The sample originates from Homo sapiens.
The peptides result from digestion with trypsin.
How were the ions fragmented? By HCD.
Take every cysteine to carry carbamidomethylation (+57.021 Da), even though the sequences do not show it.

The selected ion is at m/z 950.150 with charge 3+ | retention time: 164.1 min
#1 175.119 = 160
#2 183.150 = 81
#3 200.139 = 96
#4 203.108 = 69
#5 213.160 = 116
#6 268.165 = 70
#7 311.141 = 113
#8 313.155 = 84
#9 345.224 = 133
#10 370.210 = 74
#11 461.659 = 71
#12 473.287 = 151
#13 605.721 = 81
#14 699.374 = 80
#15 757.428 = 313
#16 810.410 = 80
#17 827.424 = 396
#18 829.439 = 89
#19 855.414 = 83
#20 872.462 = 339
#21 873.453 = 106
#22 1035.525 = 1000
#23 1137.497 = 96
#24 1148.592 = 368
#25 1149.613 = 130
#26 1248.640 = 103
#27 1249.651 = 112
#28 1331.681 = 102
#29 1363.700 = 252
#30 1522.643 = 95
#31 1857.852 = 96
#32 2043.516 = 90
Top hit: VTELQQQPLCTSVNTIYDNAVQGLR at M+1 - 90%
Modified residues: only the fixed ones
Matched intensity: 66%
Protein: Leucine-rich repeat-containing protein 59 (LRRC59, Q96AG4)
Assigned peaks:
ion	m/z
y1	175.119
y3	345.224
LQQ internal	370.210
y4	473.287
b6	699.374
y7	757.428
b7-NH3	810.410
b7	827.424
y8	872.462
y9	1035.525
y10	1148.592
y11	1249.651
y12	1363.700